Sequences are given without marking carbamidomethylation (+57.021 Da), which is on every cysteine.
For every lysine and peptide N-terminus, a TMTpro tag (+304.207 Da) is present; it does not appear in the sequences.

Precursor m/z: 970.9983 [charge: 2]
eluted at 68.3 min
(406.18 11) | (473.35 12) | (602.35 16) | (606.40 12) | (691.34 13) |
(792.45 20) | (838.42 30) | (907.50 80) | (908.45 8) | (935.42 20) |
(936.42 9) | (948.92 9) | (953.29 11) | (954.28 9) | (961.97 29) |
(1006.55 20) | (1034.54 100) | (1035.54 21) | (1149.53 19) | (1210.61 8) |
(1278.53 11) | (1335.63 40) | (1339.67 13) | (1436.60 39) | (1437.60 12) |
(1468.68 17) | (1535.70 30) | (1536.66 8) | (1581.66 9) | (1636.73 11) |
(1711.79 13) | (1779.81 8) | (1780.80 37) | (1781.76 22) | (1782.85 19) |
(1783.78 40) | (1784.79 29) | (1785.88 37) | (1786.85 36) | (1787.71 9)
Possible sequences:
1. TVTGEDVGFEELGGAR, high
Chemical formula: C77[13C]7H134N20[15N]2O30; Error: +0.4 ppm; Matched intensity: 63%; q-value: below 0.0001; Observed mass: 1939.982 Da; Order not fixed by the main ion series: G8-F9, G13-R16
Peak annotations: 473.35 [y5] | 602.35 [y6] | 935.42 [y9] | 1034.54 [y10] | 1149.53 [y11] | 1278.53 [y12] | 1335.63 [y13] | 1436.60 [y14] | 1535.70 [y15] | 406.18 [b1] | 606.40 [b3] | 792.45 [b5] | 907.50 [b6] | 1006.55 [b7] | 1210.61 [b9] | 1339.67 [b10] | 1468.68 [b11] | 1581.66 [b12] | 961.97 [prec-H2O++] | 908.45 [b6 isotope] | 936.42 [y9 isotope] | 1035.54 [y10 isotope] | 1437.60 [y14 isotope] | 1536.66 [y15 isotope]

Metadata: Sample origin: Streptomyces formicae. Conditions of this sample: material: whole-cell biomass; medium: SFM agar; time: 5 days growth. Protein digestion was performed with trypsin. Which instrument and fragmentation? Orbitrap Eclipse and CID. Fragment masses are of low resolution, good to about 0.5 m/z.